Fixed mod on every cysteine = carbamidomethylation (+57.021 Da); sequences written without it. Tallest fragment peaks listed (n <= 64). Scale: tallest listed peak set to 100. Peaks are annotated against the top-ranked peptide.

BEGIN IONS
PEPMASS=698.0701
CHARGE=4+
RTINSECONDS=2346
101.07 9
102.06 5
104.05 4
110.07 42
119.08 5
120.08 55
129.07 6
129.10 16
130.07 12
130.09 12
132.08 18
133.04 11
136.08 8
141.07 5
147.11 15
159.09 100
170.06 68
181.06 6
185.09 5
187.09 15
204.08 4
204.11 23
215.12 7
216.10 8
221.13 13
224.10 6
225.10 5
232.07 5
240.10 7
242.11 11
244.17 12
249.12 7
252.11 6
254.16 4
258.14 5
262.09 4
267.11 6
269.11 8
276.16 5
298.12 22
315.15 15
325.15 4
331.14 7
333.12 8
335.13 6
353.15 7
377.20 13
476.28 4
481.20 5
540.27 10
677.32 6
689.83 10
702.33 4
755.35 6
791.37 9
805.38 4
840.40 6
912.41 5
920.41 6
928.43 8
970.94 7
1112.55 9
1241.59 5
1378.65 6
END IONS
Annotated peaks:
- y1 +K, 147.11
- y2 +E, 276.16
- y3 +T, 377.20
- y4 +Y, 540.27
- y5 +H, 677.32
- y6 +N, 791.37
- y7 +H, 928.43
- y9 +AL, 1112.55
- y10 +E, 1241.59
- y11 +H, 1378.65
- y11++, 689.83
- y12++ +M, 755.35
- y14++ +AV, 840.40
- y15++ +C, 920.41
- y16++ +T, 970.94
- b2 +WQ, 315.15
- y1-H2O, 129.10
- y1-NH3, 130.09
- y2-H2O, 258.14
- b2-NH3, 298.12
- int(CA-CO), 204.08
- int(TF-CO), 221.13
- int(CA), 232.07
- int(TF), 249.12
- int(HN), 252.11
- int(TC), 262.09
- int(HE), 267.11
- int(MH), 269.11
- int(CAV), 331.14
- int(TCA), 333.12
- Imm-Q, 101.07
- Imm-E, 102.06
- Imm-M, 104.05
- Imm-H, 110.07
- Imm-F, 120.08
- Imm-C(cam), 133.04
- Imm-Y, 136.08
- Imm-W, 159.09
Candidates, best first:
1) WQQGTTFTCAVMHEALHNHYTEK | secure, 99%
Modifications: only the fixed ones
Chemical formula: C122H177N35O37S2
Monoisotopic mass: 2788.2486 Da
Matched intensity: 65%
Neutral mass: 2788.251 Da
Stretches of unproven order: W1-Q2, Q3-F7, A10-V11, A15-L16

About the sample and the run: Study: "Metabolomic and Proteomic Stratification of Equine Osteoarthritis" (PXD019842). The biological source of the sample is Equus caballus. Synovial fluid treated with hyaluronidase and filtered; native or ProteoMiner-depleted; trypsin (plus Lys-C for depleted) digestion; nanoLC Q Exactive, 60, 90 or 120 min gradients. The sample: material: synovial fluid; extract: native (no depletion). Enzymatic digestion was performed using trypsin. Instrument for these spectra: Q Exactive.